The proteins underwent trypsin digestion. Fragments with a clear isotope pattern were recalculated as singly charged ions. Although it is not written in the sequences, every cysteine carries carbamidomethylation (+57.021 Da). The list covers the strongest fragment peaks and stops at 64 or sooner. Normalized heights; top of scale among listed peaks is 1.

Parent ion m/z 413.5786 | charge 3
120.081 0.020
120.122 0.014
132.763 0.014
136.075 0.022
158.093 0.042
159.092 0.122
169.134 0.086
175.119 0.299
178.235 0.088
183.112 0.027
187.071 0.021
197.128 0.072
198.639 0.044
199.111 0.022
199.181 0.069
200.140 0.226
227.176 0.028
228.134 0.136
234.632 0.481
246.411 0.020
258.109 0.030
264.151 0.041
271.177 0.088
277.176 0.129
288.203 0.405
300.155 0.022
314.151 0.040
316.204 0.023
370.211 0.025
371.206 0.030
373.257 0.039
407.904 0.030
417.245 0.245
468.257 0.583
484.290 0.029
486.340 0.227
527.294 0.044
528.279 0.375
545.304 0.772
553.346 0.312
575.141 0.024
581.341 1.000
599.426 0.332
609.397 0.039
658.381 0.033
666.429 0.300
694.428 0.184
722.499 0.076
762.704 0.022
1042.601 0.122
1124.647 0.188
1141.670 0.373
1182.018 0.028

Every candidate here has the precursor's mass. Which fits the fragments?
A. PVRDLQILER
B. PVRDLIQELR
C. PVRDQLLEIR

PVRDLIQELR, candidate B. The number of matched b and y ions is 9 for A, 11 for B and 8 for C.

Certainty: near certain, 99%
Interpreted peaks: 158.09 [y1-17]; 169.13 [a2]; 175.12 [y1]; 197.13 [b2]; 199.18 [int(LI-28)]; 227.18 [int(LI)]; 234.63 [b4^2+]; 258.11 [int(QE)]; 264.15 [y4-18^2+]; 271.18 [y2-17]; 288.20 [y2]; 371.21 [int(VRD)]; 407.90 [precursor-17^3+]; 417.25 [y3]; 468.26 [b4]; 484.29 [int(VRDL)]; 527.29 [y4-18]; 528.28 [y4-17]; 545.30 [y4]; 553.35 [a5]; 581.34 [b5]; 666.43 [a6]; 694.43 [b6]; 1042.60 [y8]; 1124.65 [y9-17]; 1141.67 [y9]